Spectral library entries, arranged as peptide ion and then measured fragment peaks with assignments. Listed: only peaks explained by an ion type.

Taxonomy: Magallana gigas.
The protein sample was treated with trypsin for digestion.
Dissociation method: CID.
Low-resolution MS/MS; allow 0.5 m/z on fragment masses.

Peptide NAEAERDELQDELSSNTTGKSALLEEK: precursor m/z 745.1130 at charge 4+
579.0 21 b10++
636.4 13 b11++
701.1 47 b12++
733.1 100 y14++
789.7 66 y15++ or y7
800.8 12 b14++
853.9 12 y16++
888.9 58 y24+++
911.8 49 y17++
975.7 19 y18++
1028.4 11 b9
Est. probability: 0.99